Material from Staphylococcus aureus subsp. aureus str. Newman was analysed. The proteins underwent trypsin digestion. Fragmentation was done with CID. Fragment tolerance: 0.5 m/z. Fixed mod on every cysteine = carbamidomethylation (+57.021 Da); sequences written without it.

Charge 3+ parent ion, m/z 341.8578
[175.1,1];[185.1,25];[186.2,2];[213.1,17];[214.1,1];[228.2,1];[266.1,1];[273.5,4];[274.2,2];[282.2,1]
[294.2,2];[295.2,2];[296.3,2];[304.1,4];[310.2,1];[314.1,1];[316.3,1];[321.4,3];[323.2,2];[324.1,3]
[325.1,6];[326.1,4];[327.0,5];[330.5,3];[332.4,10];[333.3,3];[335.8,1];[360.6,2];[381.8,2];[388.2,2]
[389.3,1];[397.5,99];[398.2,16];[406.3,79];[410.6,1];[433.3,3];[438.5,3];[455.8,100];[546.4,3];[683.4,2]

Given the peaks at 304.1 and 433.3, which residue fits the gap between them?
Gap of 129.2 observed, consistent with residue mass 129.0 for glutamate (E).

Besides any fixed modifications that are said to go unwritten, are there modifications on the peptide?
The answer is no.

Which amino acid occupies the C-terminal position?
Residue: arginine (R).

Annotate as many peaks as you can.
304.1 is y2, 433.3 is y3, 546.4 is y4, 683.4 is y5, 406.3 is y6++, 455.8 is y7++, 213.1 is b2, 296.3 is b5++, 397.5 is y6-H2O++, 398.2 is y6-NH3++, 185.1 is a2

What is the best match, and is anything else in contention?
  IVQHLEER 99%

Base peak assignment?
That peak, m/z 455.8, is y7++: the last 7 residues (VQHLEER), charge 2+.

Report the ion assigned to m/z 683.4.
m/z 683.4 is identified as y5, representing the last 5 residues (HLEER), charge 1+.

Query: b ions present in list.
b2 and b5.